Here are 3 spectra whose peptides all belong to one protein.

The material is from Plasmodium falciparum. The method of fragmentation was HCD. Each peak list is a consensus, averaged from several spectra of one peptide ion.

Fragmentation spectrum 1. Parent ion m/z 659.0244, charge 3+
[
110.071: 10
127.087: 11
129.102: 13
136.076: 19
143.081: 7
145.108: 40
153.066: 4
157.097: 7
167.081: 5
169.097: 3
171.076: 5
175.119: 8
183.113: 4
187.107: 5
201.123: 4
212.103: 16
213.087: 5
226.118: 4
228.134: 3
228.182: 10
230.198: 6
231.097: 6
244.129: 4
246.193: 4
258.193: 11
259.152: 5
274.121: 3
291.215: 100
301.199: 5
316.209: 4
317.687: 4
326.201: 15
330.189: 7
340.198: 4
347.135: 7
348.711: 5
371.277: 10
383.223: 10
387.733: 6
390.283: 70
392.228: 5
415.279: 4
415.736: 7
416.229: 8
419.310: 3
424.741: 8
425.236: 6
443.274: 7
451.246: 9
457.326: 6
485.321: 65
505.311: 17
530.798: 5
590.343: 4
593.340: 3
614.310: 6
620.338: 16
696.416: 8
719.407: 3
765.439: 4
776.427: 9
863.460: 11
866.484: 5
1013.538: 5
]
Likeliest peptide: (+144.10)-LLNPNSTEVSGVDDVK(+144.10) - confident
Fragment annotation: internal-GV-CO 129.10, intact tag 145.11, internal-GV 157.10, internal-VS-H2O 169.10, internal-VS 187.11, internal-NP 212.10, internal-TE-H2O 213.09, internal-VSG-H2O 226.12, internal-LN 228.13, a1 230.20, internal-TE 231.10, internal-VSG 244.13, b1 258.19, y1 291.22, b2 371.28, y2 390.28, a3 457.33, b3 485.32, y3 505.31, y4 620.34, b5 696.42, y5 719.41, b6-H2O 765.44, y6 776.43, y7 863.46, b7-H2O 866.48, b8 1013.54

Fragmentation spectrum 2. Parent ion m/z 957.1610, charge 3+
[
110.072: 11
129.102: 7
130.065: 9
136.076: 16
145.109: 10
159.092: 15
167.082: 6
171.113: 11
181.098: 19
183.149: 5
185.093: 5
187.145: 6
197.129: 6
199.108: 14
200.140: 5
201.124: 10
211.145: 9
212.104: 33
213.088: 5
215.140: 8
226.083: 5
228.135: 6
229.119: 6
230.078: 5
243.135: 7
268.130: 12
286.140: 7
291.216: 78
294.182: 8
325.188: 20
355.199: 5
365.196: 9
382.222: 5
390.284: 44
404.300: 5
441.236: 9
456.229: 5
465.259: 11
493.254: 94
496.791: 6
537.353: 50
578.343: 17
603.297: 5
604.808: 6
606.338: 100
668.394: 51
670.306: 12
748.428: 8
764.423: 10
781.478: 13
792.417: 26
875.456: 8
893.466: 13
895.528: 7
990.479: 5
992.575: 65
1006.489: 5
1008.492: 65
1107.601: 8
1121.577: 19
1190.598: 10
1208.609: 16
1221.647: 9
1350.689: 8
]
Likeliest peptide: (+144.10)-GYQIWTDISPTIENDPNIMFVK(+144.10) - confident
Fragment annotation: immonium Y 136.08, intact tag 145.11, immonium W 159.09, internal-SP-H2O 167.08, internal-PT-CO 171.11, internal-PT-H2O 181.10, internal-SP 185.09, internal-TI-CO 187.15, internal-TI-H2O 197.13, internal-PT 199.11, internal-NI-CO 200.14, internal-IS 201.12, internal-PN 212.10, internal-DP 213.09, internal-TI 215.14, internal-NI 228.14, internal-DI 229.12, internal-ND 230.08, internal-IE 243.14, internal-SPT-H2O 268.13, internal-SPT 286.14, y1 291.22, internal-PNI 325.19, b2 365.20, y2 390.28, internal-PTIE 441.24, internal-PNIM 456.23, a3 465.26, b3 493.25, y7^2 496.79, y3 537.35, a4 578.34, internal-PNIMF 603.30, b4 606.34, y4 668.39, internal-PTIEND 670.31, a5 764.42, y5 781.48, b5 792.42, b6-H2O 875.46, b6 893.47, y6 895.53, b7-H2O 990.48, y7 992.58, b7 1008.49, y8 1107.60, b8 1121.58, b9-H2O 1190.60, b9 1208.61, y9 1221.65, y10 1350.69

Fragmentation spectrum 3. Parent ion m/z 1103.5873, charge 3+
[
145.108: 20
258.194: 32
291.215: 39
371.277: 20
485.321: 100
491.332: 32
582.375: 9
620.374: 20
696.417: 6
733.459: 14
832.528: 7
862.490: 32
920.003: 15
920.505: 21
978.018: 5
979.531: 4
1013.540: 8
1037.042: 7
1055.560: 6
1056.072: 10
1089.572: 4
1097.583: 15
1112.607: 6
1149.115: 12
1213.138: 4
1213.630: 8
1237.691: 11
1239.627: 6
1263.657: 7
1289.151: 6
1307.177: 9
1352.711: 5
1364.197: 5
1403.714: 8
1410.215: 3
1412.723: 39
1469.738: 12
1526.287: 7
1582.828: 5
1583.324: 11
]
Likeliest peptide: (+144.10)-LLNPNSTEVSGVDDVK(+144.10)DFEEVIESLK(+144.10) - confident
Fragment annotation: intact tag 145.11, b1 258.19, y1 291.22, b2 371.28, b3 485.32, y3 491.33, b4 582.38, y4 620.37, b5 696.42, y5 733.46, y6 832.53, y12^2 862.49, y13^2 920.00, y13^2 M+1 920.51, b8 1013.54, y16^2 1055.56, y16^2 M+1 1056.07, parent-H2O^3 1097.58, b9 1112.61, y19^2 1213.14, y19^2 M+1 1213.63, y9 1237.69, b11-NH3 1239.63, y20^2 1263.66, y21^2 1307.18, y10 1352.71, y22^2 1364.20, y23-H2O^2 1403.71, y23^2 1412.72, y24^2 1469.74, y25^2 1526.29

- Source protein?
  Myosin-A (MyoA, Q8IDR3).

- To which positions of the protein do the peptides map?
  GYQIWTDISPTIENDPNIMFVK (33-54), LLNPNSTEVSGVDDVK (315-330), LLNPNSTEVSGVDDVKDFEEVIESLK (315-340).

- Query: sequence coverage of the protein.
  Coverage by residue: 48 of 818 (6%).